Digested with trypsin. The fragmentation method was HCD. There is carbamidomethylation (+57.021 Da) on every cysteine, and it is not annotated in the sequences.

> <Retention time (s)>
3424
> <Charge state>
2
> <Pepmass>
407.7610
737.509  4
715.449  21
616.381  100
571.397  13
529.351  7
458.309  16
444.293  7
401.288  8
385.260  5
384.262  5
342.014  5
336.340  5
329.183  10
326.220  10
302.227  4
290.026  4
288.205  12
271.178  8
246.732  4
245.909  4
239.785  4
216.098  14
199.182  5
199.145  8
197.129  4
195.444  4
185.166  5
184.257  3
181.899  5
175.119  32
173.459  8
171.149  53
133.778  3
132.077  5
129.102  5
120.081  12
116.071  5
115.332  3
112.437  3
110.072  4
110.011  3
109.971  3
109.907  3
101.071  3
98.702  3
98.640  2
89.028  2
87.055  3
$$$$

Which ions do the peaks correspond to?
175.119,y1 +R
288.205,y2 +L
401.288,y3 +L
529.351,y4 +Q
616.381,y5 +S
715.449,y6 +V
199.145,b2 +VV
271.178,y2-NH3
384.262,y3-NH3
171.149,a2
216.098,internal-SQ
329.183,internal-SQL
101.071,imm(Q)

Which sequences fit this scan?
VVSQLLR
Estimated confidence: probable
Alternative assignments: none in contention

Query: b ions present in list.
b2.

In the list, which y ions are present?
y1, y2, y3, y4, y5 and y6.